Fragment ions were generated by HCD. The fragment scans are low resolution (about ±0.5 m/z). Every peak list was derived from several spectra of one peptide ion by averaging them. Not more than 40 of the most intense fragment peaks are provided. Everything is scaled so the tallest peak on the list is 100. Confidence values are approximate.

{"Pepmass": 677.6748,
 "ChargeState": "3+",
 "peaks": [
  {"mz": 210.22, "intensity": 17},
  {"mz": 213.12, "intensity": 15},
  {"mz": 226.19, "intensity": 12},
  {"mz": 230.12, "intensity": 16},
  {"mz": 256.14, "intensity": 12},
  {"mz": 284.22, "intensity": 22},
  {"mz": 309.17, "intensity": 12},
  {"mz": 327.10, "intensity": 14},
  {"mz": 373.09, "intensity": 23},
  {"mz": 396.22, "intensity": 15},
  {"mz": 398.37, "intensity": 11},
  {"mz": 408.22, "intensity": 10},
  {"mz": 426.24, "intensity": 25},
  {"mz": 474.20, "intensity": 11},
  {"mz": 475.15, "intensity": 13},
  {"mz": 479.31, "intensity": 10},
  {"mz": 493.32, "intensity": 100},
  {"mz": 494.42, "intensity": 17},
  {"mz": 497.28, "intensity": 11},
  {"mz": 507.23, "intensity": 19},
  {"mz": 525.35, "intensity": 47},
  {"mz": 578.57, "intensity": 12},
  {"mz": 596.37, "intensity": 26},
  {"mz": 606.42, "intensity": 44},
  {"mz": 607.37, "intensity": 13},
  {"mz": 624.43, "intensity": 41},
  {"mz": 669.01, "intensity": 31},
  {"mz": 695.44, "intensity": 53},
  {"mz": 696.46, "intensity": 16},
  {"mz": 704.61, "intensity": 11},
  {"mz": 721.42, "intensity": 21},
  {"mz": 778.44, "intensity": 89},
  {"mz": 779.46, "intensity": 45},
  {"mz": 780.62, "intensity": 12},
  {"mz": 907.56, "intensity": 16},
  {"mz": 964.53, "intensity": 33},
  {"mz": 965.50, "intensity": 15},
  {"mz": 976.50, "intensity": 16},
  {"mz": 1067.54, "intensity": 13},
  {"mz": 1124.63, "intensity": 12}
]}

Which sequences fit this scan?
VPQTVVAPDC[Carbamidomethyl]WGDL[Label:13C(6)]PWGK
Conf.: firm, 99%

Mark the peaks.
- 408.22: b4-H2O+
- 426.24: b4+
- 507.23: b5-H2O+
- 525.35: b5+
- 596.37: a6+
- 606.42: y5+
- 624.43: b6+
- 669.01: y11++
- 695.44: b7+
- 696.46: b7+ isotope
- 704.61: y12++ or b13-H2O++
- 721.42: y6+
- 778.44: y7+
- 779.46: y7+ isotope
- 907.56: b9+
- 964.53: y8+
- 965.50: y8+ isotope
- 1067.54: b10+
- 1124.63: y9+

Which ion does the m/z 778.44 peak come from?
The annotation at m/z 778.44 is y7+, which stands for the last 7 residues (GDLPWGK), charge 1+.

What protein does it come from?
Uncharacterized protein YafS (yafS, P75672), residues 6 to 23.